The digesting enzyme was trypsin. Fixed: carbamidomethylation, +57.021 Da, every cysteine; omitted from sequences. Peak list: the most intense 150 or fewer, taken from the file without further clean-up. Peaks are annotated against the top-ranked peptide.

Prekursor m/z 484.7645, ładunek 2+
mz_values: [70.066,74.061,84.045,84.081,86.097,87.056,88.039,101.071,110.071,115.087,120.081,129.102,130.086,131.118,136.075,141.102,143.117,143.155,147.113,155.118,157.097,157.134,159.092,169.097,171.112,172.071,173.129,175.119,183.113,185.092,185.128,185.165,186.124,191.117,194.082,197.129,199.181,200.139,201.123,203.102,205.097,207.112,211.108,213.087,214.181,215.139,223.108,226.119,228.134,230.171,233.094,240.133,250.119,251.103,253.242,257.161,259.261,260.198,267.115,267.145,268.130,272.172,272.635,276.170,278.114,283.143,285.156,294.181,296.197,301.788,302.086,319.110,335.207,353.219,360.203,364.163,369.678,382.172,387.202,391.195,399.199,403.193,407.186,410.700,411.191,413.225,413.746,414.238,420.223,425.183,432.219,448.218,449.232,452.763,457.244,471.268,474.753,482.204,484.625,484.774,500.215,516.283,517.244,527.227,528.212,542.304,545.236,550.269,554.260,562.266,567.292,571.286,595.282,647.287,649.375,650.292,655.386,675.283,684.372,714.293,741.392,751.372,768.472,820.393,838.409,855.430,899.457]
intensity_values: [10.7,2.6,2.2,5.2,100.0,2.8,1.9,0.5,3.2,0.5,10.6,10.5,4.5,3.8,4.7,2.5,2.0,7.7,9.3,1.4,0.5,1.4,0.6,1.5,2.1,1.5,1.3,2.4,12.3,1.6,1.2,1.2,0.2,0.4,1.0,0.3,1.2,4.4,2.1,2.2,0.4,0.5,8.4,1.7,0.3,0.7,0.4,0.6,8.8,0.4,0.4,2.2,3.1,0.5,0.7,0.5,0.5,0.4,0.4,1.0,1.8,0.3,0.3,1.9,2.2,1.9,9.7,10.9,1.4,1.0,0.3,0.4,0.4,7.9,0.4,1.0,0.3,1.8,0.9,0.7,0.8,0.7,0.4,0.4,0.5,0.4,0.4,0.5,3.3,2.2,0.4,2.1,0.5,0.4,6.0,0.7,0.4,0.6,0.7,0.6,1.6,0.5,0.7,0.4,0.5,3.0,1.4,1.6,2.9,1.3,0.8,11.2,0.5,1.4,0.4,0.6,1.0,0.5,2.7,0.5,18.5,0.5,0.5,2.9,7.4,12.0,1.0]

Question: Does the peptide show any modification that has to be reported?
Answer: No modifications to list.

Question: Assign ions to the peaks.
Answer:
147.113 y(1)+
294.181 y(2)+
457.244 y(3)+
571.286 y(4)+
684.372 y(5)+
741.392 y(6)+
855.430 y(7)+
228.134 b(2)+
285.156 b(3)+
129.102 y(1)-H2O+
130.086 y(1)-NH3+
276.170 y(2)-H2O+
554.260 y(4)-NH3+
838.409 y(7)-NH3+
211.108 b(2)-NH3+
267.145 b(3)-H2O+
268.130 b(3)-NH3+
200.139 a(2)+
257.161 a(3)+
143.117 int GL-CO
171.112 int GL
172.071 int NG
250.119 int NY-CO
278.114 int NY
391.195 int LNY
399.199 int NGLN
425.183 int NYF
448.218 int GLNY
84.081 imm(K-NH3)
86.097 imm(L/I)
87.056 imm(N)
120.081 imm(F)
136.075 imm(Y)

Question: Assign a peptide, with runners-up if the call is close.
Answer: LNGLNYFK, 99%

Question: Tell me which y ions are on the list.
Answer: y1, y2, y3, y4, y5, y6 and y7.

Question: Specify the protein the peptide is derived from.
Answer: Large ribosomal subunit protein mL54 (SMACR_02826, A0A8S9A3L6), residues 87 to 94.

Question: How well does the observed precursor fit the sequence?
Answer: Taking 484.7636 as the calculated m/z, the error equals +1.8 ppm.

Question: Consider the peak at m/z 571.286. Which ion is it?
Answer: Peak at m/z 571.286, assigned y(4)+: the last 4 residues (NYFK), charge 1+.